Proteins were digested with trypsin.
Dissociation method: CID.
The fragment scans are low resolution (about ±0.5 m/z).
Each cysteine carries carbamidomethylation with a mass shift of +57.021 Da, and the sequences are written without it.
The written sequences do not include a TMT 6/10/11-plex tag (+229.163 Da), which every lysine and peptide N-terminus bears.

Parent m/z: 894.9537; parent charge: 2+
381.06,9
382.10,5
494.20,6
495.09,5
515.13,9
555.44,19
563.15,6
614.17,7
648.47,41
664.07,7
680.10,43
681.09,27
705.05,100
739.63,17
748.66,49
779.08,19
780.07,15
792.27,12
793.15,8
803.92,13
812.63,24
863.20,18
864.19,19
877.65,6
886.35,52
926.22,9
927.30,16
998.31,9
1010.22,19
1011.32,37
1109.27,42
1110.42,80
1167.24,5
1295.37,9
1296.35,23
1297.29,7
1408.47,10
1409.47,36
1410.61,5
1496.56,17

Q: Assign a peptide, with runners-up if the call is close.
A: FDATQAFVGELSQF
Confidence in the match: very strong

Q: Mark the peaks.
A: 381.06 y3 | 494.20 y4 | 680.10 y6 | 779.08 y7 | 926.22 y8 | 563.15 b3 | 664.07 b4 | 792.27 b5 | 863.20 b6 | 1010.22 b7 | 1109.27 b8 | 1295.37 b10 | 1408.47 b11 | 793.15 b5 isotope

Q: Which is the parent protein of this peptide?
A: Neuronal pentraxin-2 (Nptx2, O70340), residues 361 to 374.

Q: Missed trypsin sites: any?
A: None were missed.

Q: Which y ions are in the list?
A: y3, y4, y6, y7 and y8.

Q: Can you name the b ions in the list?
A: b3, b4, b5, b6, b7, b8, b10 and b11.